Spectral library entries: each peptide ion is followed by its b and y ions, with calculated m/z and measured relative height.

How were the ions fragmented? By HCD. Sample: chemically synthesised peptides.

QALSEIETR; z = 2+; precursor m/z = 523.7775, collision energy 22
175.119	11	y1
200.103	30	b2
276.167	37	y2
313.187	20	b3
367.688	17	y6^2+
400.219	4	b4
405.209	51	y3
424.230	28	y7^2+
459.748	2	y8^2+
518.293	100	y4
529.262	4	b5
642.346	1	b6
647.336	46	y5
734.368	87	y6
771.388	2	b7
847.452	51	y7
918.489	6	y8

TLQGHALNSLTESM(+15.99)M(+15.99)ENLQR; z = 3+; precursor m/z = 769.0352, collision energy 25
175.119	49	y1
215.139	14	b2
303.178	64	y2
403.695	4	y6^2+
416.262	29	y3
461.741	27	b9^2+
477.213	31	y7^2+
518.283	22	b10^2+
520.729	83	y8^2+
530.305	40	y4
537.278	5	b5
568.807	46	b11^2+
585.250	19	y9^2+
608.315	11	b6
633.328	11	b12^2+
635.774	44	y10^2+
659.347	51	y5
676.844	17	b13^2+
692.316	10	y11^2+
721.399	20	b7
735.832	4	y12^2+
750.362	4	b14^2+
806.383	65	y6
823.879	9	b15^2+
835.442	33	b8
888.401	9	b16^2+
922.474	55	b9
945.422	13	b17^2+
953.418	43	y7
981.954	12	y17^2+
1001.964	41	b18^2+
1035.558	64	b10
1040.450	100	y8
1045.983	12	y18^2+
1065.993	7	b19^2+
1136.606	41	b11
1169.493	59	y9
1265.648	36	b12
1270.540	59	y10
1352.680	14	b13

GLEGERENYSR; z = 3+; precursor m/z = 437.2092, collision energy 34
171.113	13	b2
175.119	13	y1
262.151	7	y2
412.704	11	y6^2+
425.214	6	y3
477.225	3	y7^2+
505.736	71	y8^2+
539.257	10	y4
570.257	100	y9^2+
668.300	10	y5

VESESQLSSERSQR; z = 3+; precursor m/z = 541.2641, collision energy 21
229.118	23	b2
316.150	1	b3
381.696	1	y6^2+
425.212	1	y7^2+
445.193	1	b4
481.754	1	y8^2+
545.784	1	y9^2+
589.300	7	y10^2+
653.821	5	y11^2+
697.337	100	y12^2+
761.858	17	y13^2+

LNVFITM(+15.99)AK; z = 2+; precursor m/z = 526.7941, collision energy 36
147.113	5	y1
218.150	10	y2
228.134	100	b2
327.203	10	b3
365.185	15	y3
466.233	33	y4
579.317	27	y5
726.385	33	y6
825.454	12	y7
939.497	3	y8

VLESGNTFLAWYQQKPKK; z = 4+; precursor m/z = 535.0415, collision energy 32
147.113	24	y1
213.160	33	b2
275.208	4	y2
342.202	6	b3
372.261	27	y3
430.584	3	y10^3+
460.272	19	y7^2+
486.256	4	b5
500.355	10	y4
513.289	3	y12^3+
553.311	57	y8^2+
588.830	100	y9^2+
599.321	4	y15^3+
600.299	7	b6
628.414	9	y5
645.372	100	y10^2+
701.346	22	b7
718.906	24	y11^2+
756.473	12	y6
769.430	9	y12^2+
854.962	6	y14^2+
898.478	9	y15^2+
919.536	23	y7
1105.615	7	y8
1176.652	4	y9

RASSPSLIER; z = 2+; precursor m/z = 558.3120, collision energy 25
175.119	100	y1
304.162	4	y2
315.178	3	b3
350.193	5	b7^2+
402.210	8	b4
471.256	8	b9^2+
586.294	6	b6
699.378	31	b7
714.414	9	y6
801.446	6	y7
812.462	26	b8
888.479	8	y8
941.505	78	b9
959.516	33	y9

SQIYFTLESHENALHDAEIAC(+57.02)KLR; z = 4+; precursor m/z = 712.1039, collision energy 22
175.119	1	y1
216.098	86	b2
324.187	1	y5^2+
329.182	29	b3
380.729	1	y6^2+
492.245	5	b4
576.329	1	y4
592.965	1	y15^3+
606.811	2	y10^2+
621.976	3	y16^3+
639.314	2	b5
647.366	1	y5
663.353	1	y11^2+
664.990	4	y17^3+
702.685	6	y18^3+
736.367	16	y19^3+
740.361	1	b6
755.893	1	y13^2+
760.450	1	y6
785.390	33	y20^3+
820.415	1	y14^2+
839.745	89	y21^3+
853.404	1	b22^3+
877.439	100	y22^3+
888.944	1	y15^2+
932.460	1	y16^2+
960.530	1	y8
982.488	1	b8
996.981	2	y17^2+
1043.479	1	b18^2+
1053.523	1	y18^2+
1104.047	1	y19^2+
1177.582	1	y20^2+

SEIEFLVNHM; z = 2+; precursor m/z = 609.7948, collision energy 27
150.058	6	y1
217.082	100	b2
287.117	19	y2
330.166	25	b3
401.160	36	y3
459.209	25	b4
500.229	41	y4
501.758	19	y8^2+
606.277	8	b5
613.313	47	y5
760.381	93	y6
889.424	93	y7
1002.508	58	y8